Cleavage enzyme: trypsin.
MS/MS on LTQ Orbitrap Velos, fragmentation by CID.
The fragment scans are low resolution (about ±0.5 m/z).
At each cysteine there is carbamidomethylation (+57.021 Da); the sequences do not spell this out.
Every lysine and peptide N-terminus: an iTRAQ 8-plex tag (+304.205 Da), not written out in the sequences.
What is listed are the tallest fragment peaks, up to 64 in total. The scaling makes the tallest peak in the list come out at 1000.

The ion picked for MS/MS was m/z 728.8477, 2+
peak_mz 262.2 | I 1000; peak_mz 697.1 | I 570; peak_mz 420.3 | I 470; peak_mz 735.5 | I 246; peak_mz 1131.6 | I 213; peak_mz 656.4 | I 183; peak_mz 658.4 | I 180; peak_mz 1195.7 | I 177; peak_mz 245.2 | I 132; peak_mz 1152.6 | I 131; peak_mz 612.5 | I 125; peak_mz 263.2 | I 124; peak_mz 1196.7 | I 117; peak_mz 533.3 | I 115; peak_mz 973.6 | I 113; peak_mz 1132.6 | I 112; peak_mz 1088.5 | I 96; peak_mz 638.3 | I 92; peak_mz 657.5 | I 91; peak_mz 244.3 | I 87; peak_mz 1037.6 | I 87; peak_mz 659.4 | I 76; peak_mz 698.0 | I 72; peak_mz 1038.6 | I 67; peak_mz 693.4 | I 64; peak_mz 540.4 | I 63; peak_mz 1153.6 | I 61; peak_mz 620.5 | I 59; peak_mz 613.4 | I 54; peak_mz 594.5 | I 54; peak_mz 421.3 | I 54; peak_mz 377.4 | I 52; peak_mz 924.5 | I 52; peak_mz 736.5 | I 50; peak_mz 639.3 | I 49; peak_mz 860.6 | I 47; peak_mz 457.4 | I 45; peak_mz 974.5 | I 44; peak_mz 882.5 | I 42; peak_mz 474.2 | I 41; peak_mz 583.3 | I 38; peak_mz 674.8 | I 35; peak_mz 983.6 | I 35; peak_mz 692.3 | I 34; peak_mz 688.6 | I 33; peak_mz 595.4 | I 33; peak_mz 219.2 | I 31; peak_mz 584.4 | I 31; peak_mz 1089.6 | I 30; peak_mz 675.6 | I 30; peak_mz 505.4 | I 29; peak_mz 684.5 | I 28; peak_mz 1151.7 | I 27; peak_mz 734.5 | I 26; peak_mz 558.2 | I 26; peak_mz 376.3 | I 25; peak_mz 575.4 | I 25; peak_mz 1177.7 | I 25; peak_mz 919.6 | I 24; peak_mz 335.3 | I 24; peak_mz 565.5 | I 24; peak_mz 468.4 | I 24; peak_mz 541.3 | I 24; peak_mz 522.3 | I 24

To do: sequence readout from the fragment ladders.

The 2+ precursor ion, m/z 728.8477, has neutral mass 1455.681 Da.

Starting from water plus a proton (19.018), the y series reads from the C-terminus:
y2 262.2: +243.2 = tentatively D + Q, or E + N, or G + W, or R + S, order unknown
y3 377.4: +115.2 = D
y4 474.2: +96.8 = P
y5 575.4: +101.2 = T
y(n) 924.5: +349.1 = tentatively W + Y, order unknown
y(n) 1037.6: +113.1 = L/I
Remaining mass between the last y ion and MH+: 419.1 = D with the terminal +304.21

b ions, from the N-terminus, starting at a proton (1.007):
b1 420.3: +419.3 = D with the terminal +304.21
b2 533.3: +113.0 = L/I
b3 620.5: +87.2 = S
b4 735.5: +115.0 = D
b5 882.5: +147.0 = maybe F, or M(+15.99)
b6 983.6: +101.1 = T
b8 1195.7: +212.1 = tentatively D + P, or L/I + V, order unknown
Whole peptide (MH+, less water) minus the last b ion: 243.0 = tentatively D + Q, or E + N, or G + W, or R + S, order unknown

Combined: DLSD<gap 147.0>TPD<gap 243.2>. These steps give only the mass of each gap. I and L are not distinguished.

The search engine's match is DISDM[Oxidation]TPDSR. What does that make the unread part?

147.0: M[Oxidation], 147.035 by calculation
243.2: SR, 243.133 by calculation
The whole peptide comes to 1455.682 Da, against 1455.681 measured.

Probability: 0.99
Interpreted peaks:
ion	m/z
y2-18	244.3
y2-17	245.2
y2	262.2
y3	377.4
b1	420.3
b1 isotope	421.3
y4-17	457.4
y4	474.2
a2	505.4
b2	533.3
y5	575.4
b3	620.5
b4	735.5
b4 isotope	736.5
b5	882.5
y8	924.5
b6	983.6
y9	1037.6
y9 isotope	1038.6
b8-18	1177.7
b8	1195.7
b8 isotope	1196.7